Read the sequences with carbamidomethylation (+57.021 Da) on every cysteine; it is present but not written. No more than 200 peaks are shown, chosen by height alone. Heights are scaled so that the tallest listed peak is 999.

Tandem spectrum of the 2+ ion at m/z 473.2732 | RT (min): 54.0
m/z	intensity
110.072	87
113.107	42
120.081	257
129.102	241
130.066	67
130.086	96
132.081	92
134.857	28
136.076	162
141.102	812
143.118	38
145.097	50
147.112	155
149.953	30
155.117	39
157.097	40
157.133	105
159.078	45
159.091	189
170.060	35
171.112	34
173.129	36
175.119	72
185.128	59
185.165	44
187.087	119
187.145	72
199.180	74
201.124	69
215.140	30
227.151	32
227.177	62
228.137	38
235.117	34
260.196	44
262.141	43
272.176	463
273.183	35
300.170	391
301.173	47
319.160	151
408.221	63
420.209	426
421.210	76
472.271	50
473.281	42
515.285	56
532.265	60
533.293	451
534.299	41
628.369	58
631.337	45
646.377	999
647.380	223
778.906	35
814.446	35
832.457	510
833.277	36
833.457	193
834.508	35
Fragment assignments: {"147.112": "y1+", "262.141": "y2+", "319.160": "y3+", "420.209": "y4+", "533.293": "y5+", "646.377": "y6+", "832.457": "y7+", "300.170": "b2+", "129.102": "y1-H2O+", "130.086": "y1-NH3+", "515.285": "y5-H2O+", "628.369": "y6-H2O+", "814.446": "y7-H2O+", "408.221": "y7-NH3++", "272.176": "a2+", "159.078": "int(TG)", "187.145": "int(LT-CO)", "199.180": "int(IL-CO)", "215.140": "int(LT)", "227.177": "int(IL)", "159.091": "Imm-W", "301.173": "b2+ isotope", "421.210": "y4+ isotope", "534.299": "y5+ isotope", "647.380": "y6+ isotope", "833.457": "y7+ isotope"}
Leading candidate: IWILTGDK - near certain
Modified residues: none | Calculated monoisotopic mass: 944.5331 Da | Mass error: -1.3 ppm | Share of listed intensity explained: 65% | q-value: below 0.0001 | Precursor neutral mass: 944.532 Da | Order not shown by the fragments: none

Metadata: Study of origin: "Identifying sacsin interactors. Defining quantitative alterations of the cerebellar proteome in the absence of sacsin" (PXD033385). The study's record names Homo sapiens and Mus musculus. Recorded for this sample: strain: C57BL/6; material: cerebellum; genotype: wild type; extract: whole tissue lysate (8 M urea); method: Orbitrap Exploris 480. The protease used was trypsin. Fragmented by HCD.